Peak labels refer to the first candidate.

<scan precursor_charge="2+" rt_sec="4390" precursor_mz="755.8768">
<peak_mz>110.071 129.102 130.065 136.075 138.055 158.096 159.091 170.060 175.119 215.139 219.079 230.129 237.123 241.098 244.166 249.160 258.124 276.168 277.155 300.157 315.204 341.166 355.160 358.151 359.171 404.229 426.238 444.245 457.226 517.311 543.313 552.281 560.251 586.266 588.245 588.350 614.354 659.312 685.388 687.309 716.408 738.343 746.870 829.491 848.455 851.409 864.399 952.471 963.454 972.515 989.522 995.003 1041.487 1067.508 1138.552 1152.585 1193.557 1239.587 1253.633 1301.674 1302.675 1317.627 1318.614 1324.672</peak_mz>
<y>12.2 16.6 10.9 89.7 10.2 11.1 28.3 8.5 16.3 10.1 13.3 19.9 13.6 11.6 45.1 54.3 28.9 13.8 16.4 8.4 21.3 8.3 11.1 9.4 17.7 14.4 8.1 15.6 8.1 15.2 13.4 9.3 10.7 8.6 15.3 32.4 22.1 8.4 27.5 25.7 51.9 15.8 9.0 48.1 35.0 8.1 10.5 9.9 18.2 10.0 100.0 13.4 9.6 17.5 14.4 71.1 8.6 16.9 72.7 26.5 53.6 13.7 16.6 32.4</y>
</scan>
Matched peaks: 175.119 -> y1 +R, 276.168 -> y2 +T, 404.229 -> y3 +Q, 517.311 -> y4 +L, 588.350 -> y5 +A, 716.408 -> y6 +Q, 829.491 -> y7 +L, 989.522 -> y8 +C[Carbamidomethyl], 1152.585 -> y9 +Y, 1253.633 -> y10 +T, 1324.672 -> y11 +A, 258.124 -> b2 +WA, 359.171 -> b3 +T, 341.166 -> b3-H2O, 230.129 -> a2, 746.870 -> prec-H2O^2, 136.075 -> immonium Y, 159.091 -> immonium W
Suggested sequence: WATYC[Carbamidomethyl]LQALQTR 99%
Elemental formula: C67H103N19O19S
Precursor mass error: -0.5 ppm
Bonds covered: 11 of 11
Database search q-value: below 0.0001
Organism: Toxoplasma gondii
Measured neutral mass: 1509.739 Da
Order taken from the database: none

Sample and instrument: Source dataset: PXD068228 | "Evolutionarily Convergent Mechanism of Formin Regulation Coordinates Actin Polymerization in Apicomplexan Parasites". Taxon: Toxoplasma gondii ME49. Digested with trypsin. The peptides were measured on Orbitrap Eclipse.